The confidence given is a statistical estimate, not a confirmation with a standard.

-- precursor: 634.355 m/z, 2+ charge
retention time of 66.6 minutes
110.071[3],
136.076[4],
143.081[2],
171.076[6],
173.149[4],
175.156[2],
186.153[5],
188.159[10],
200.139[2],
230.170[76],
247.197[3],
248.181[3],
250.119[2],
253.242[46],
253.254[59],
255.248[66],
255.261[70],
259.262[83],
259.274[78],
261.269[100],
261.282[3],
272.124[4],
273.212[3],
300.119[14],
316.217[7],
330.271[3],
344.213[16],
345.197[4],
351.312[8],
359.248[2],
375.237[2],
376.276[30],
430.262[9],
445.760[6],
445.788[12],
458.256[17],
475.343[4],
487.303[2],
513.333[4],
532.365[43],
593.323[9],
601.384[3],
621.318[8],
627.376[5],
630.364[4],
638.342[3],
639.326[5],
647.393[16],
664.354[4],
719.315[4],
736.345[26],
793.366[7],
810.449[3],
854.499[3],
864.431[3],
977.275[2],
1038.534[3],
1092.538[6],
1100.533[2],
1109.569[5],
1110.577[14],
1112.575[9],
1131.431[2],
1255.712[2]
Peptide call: [+229.1629]-NNYN[+0.9840]GVK[+229.1629] [confident]
Backbone bonds with an ion: 6 of 6; From protein: Large ribosomal subunit protein uL16m (MGAL_10B023584, A0A8B6FBJ4); Protein positions: 226-232; Species: Mytilus galloprovincialis; Neutral mass: 1266.695 Da
Explained peaks:
110.071[3] (?),
136.076[4] (imm. Y),
143.081[2] (?),
171.076[6] (?),
173.149[4] (?),
175.156[2] (?),
186.153[5] (?),
188.159[10] (?),
200.139[2] (?),
230.170[76] (cleaved tag),
247.197[3] (?),
248.181[3] (?),
250.119[2] (?),
253.242[46] (?),
253.254[59] (?),
255.248[66] (?),
255.261[70] (?),
259.262[83] (?),
259.274[78] (?),
261.269[100] (?),
261.282[3] (?),
272.124[4] (int. N[+0.9840]GV),
273.212[3] (?),
300.119[14] (?),
316.217[7] (a1),
330.271[3] (?),
344.213[16] (b1),
345.197[4] (?),
351.312[8] (?),
359.248[2] (y1-17),
375.237[2] (?),
376.276[30] (y1),
430.262[9] (a2),
445.760[6] (?),
445.788[12] (?),
458.256[17] (b2),
475.343[4] (y2),
487.303[2] (?),
513.333[4] (?),
532.365[43] (y3),
593.323[9] (a3),
601.384[3] (?),
621.318[8] (b3),
627.376[5] (?),
630.364[4] (y4-17),
638.342[3] (?),
639.326[5] (?),
647.393[16] (y4),
664.354[4] (?),
719.315[4] (b4-17),
736.345[26] (b4),
793.366[7] (b5),
810.449[3] (y5),
854.499[3] (?),
864.431[3] (?),
977.275[2] (?),
1038.534[3] (?),
1092.538[6] (?),
1100.533[2] (?),
1109.569[5] (?),
1110.577[14] (?),
1112.575[9] (?),
1131.431[2] (?),
1255.712[2] (?)

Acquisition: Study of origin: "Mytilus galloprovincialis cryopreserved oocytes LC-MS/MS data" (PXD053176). Organism: Mytilus galloprovincialis. The sample: material: oocytes; multiplexed conditions: seawater control, DMSO 1.5 M, ethylene glycol 1.5 M, each cryoprotectant with flash freezing or monitored slow freezing; fraction: 3. Proteolytic enzyme: trypsin. Spectrometer: LTQ Orbitrap Elite.